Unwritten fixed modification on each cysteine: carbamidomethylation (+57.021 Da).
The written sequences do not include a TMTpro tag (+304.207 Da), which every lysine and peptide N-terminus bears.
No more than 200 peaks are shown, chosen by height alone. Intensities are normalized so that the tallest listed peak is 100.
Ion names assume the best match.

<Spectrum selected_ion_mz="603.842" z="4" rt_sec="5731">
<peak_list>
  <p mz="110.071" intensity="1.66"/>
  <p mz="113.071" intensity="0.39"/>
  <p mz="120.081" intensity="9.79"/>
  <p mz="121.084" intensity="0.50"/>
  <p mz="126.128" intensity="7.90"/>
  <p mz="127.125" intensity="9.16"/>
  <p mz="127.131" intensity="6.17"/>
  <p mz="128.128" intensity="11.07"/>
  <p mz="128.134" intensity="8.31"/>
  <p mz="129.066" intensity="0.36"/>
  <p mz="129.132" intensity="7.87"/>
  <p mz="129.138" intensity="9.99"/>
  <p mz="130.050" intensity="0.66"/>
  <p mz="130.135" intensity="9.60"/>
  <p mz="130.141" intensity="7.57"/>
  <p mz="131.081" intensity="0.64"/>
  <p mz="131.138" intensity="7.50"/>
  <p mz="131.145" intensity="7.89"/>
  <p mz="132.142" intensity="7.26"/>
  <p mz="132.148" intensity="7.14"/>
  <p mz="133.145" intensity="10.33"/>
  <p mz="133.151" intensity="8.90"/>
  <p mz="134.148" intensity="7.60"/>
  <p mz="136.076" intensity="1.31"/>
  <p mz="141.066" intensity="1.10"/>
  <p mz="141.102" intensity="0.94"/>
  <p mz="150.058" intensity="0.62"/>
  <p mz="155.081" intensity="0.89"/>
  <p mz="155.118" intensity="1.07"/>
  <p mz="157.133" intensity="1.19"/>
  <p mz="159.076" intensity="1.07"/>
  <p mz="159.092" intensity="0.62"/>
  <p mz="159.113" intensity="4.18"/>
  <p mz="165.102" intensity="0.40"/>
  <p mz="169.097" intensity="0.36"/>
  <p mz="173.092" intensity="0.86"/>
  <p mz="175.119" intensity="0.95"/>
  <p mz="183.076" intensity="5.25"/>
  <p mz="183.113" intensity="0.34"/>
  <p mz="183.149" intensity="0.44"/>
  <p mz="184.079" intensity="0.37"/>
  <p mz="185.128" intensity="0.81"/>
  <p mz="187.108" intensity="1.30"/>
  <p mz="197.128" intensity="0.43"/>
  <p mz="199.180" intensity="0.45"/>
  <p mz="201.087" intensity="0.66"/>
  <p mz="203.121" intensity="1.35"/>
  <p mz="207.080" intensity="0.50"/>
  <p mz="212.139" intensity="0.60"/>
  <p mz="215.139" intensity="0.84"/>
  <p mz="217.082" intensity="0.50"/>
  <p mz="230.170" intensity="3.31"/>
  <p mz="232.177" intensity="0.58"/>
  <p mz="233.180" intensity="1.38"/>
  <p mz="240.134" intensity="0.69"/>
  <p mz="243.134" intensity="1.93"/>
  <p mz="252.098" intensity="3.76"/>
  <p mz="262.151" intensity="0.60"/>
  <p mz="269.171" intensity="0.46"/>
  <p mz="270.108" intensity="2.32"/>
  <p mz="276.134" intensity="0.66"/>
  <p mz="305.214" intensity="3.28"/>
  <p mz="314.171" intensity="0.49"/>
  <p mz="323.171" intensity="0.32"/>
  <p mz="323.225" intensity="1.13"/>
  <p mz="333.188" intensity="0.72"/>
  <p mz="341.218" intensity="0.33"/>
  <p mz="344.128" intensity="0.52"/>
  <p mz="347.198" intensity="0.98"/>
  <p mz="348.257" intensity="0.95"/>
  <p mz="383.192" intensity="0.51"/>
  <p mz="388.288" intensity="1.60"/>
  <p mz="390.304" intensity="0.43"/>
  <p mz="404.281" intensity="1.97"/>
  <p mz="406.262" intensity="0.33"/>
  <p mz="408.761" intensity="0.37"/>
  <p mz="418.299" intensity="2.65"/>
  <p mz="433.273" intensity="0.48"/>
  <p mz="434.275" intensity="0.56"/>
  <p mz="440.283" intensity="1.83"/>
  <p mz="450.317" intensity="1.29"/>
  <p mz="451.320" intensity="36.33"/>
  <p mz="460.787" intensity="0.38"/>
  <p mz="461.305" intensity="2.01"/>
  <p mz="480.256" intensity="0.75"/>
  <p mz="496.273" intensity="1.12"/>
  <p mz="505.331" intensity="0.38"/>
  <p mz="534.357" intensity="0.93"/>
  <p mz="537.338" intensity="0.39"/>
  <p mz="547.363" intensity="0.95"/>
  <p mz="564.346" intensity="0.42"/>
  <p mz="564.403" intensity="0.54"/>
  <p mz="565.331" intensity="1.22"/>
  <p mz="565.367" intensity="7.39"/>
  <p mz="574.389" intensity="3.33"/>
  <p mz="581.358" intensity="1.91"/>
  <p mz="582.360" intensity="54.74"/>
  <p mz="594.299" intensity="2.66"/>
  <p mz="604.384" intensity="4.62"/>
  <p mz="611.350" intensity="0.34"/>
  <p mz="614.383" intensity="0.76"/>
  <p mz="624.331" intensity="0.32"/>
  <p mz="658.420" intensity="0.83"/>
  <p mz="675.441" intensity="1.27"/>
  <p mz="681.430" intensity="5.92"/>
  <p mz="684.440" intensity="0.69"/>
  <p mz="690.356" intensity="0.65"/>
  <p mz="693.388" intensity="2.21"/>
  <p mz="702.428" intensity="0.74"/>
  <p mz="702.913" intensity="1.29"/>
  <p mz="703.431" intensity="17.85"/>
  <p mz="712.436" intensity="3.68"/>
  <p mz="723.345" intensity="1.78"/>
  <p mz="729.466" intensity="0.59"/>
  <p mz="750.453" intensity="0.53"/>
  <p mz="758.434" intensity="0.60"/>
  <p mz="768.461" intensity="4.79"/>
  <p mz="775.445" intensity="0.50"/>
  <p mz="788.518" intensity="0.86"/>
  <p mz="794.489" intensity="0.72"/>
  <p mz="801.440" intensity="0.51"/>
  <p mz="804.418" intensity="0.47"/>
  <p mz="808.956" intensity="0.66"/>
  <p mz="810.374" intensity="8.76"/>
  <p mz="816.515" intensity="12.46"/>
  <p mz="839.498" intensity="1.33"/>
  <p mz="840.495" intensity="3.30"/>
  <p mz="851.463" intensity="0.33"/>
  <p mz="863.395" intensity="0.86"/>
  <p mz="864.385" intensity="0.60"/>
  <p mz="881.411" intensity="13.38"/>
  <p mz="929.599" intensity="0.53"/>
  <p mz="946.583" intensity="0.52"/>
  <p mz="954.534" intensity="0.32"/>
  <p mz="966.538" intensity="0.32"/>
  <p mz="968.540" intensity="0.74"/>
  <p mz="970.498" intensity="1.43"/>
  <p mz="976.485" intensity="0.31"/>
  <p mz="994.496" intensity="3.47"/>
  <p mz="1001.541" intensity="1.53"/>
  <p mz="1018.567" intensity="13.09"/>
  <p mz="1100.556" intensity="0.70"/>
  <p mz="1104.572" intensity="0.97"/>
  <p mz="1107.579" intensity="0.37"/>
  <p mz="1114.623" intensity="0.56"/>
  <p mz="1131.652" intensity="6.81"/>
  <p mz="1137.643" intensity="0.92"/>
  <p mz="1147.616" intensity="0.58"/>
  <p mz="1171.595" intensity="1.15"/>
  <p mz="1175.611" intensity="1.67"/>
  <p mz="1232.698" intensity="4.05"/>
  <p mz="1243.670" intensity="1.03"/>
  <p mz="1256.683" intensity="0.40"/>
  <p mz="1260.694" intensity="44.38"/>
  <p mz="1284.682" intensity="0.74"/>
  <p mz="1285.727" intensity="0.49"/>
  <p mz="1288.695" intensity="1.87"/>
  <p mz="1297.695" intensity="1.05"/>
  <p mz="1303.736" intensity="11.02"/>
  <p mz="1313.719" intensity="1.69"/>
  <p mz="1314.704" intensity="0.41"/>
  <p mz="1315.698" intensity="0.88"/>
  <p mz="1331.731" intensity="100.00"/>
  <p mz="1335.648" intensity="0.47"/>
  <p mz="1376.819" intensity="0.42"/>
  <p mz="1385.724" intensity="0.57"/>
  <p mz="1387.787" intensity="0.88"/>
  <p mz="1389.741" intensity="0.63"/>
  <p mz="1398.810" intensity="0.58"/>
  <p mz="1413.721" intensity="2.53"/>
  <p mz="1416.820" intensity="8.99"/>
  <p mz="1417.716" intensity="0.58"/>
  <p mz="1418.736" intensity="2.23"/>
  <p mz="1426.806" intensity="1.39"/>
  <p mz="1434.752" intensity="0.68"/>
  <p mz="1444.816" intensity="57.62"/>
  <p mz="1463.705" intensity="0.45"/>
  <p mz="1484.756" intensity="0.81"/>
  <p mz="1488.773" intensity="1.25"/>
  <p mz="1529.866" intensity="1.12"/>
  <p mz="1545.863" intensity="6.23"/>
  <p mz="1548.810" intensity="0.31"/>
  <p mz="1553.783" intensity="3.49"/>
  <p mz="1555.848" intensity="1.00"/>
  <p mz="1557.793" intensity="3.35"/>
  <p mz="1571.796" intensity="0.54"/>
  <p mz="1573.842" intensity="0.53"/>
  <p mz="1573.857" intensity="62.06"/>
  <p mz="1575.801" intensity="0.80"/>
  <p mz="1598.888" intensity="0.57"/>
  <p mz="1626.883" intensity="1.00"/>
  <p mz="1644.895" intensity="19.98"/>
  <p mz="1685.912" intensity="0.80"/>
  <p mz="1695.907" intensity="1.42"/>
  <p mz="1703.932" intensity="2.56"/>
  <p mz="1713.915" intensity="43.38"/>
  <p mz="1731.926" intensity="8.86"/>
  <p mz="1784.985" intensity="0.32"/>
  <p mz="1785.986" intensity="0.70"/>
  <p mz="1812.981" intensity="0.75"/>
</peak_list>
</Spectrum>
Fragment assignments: 451.320 (y1) | 582.360 (y2) | 681.430 (y3) | 341.218 (y3^2+) | 768.461 (y4) | 839.498 (y5) | 968.540 (y6) | 406.262 (b1) | 675.441 (b3) | 1018.567 (b6) | 1131.652 (b7) | 1260.694 (b8) | 1331.731 (b9) | 1444.816 (b10) | 1573.857 (b11) | 1644.895 (b12) | 1731.926 (b13) | 564.346 (y2-18) | 565.331 (y2-17) | 750.453 (y4-18) | 658.420 (b3-17) | 1001.541 (b6-17) | 1114.623 (b7-17) | 1243.670 (b8-17) | 1313.719 (b9-18) | 1314.704 (b9-17) | 1426.806 (b10-18) | 1555.848 (b11-18) | 1626.883 (b12-18) | 1713.915 (b13-18) | 1812.981 (b14-18) | 1232.698 (a8) | 1303.736 (a9) | 1416.820 (a10) | 1545.863 (a11) | 1703.932 (a13) | 131.081 (internal-AS-28) | 141.066 (internal-AS-18) | 157.133 (internal-AI-28) | 159.076 (internal-AS) | 159.113 (internal-SV-28) | 169.097 (internal-SV-18) | 173.092 (internal-EA-28) | 183.076 (internal-EA-18) | 185.128 (internal-AI) | 187.108 (internal-SV) | 201.087 (internal-EA) | 215.139 (internal-IE-28) | 243.134 (internal-IE) | 314.171 (internal-IEA) | 344.128 (internal-PMD) | 305.214 (tag ion) | 126.128 (reporter) | 127.125 (reporter) | 127.131 (reporter) | 128.128 (reporter) | 128.134 (reporter) | 129.132 (reporter) | 129.138 (reporter) | 130.135 (reporter) | 130.141 (reporter) | 131.138 (reporter) | 131.145 (reporter) | 132.142 (reporter) | 132.148 (reporter) | 133.145 (reporter) | 133.151 (reporter) | 134.148 (reporter) | 184.079 (internal-EA-18 isotope)
Top hit: TIRPMDIEAIEASVMK
Confidence in the match: 99%
Calculated mass: 2411.3413 Da
Intensity explained: 77%
Bonds covered: 12 of 15
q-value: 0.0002
Organism: Rattus norvegicus
Measured neutral mass: 2411.339 Da

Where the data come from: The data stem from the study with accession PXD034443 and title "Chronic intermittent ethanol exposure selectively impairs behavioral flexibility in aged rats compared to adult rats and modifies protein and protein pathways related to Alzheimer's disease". The sample comes from Rattus norvegicus. The sample: material: hippocampus; time: young adult (8 weeks old at start); tmt mix: ethanol gavage and water gavage rats; fraction: 6. Protein cleavage by trypsin. Source instrument: Q Exactive HF.